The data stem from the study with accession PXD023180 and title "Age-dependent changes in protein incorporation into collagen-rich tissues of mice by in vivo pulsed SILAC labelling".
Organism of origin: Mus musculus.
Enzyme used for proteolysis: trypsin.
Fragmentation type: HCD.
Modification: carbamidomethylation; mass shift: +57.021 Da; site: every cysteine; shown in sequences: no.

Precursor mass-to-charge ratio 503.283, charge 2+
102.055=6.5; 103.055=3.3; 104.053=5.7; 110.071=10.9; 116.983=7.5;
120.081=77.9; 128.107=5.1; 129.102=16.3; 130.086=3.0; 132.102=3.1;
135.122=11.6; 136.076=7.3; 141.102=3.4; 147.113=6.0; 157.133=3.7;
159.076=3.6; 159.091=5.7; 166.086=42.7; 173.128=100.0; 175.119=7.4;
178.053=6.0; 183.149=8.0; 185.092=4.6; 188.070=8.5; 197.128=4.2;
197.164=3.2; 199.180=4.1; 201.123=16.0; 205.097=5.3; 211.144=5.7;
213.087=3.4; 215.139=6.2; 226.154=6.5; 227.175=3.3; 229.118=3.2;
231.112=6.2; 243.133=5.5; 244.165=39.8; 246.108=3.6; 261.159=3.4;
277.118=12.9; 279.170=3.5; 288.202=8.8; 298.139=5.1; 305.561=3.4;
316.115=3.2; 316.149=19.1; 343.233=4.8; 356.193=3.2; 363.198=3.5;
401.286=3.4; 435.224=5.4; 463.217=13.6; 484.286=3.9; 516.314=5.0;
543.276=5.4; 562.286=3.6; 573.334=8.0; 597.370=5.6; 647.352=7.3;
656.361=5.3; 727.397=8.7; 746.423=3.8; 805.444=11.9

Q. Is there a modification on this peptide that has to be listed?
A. No, none to report.

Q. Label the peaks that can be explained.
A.
ion	m/z
a2+	173.13
immonium F	120.08
y2+	244.17
internal ISD	316.15
y1-H2O+	129.10
b2+	201.12
internal SDLF	463.22
y7+	805.44
y2-H2O+	226.15
y1+	147.11
internal ISD-H2O	298.14
y3+	343.23
internal VP	197.13
internal LF	261.16
internal DL	229.12
y1-NH3+	130.09

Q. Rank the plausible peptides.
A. SISDLFVPK
Probability: 0.95

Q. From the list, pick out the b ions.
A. b2.

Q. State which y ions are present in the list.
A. y1, y2, y3 and y7.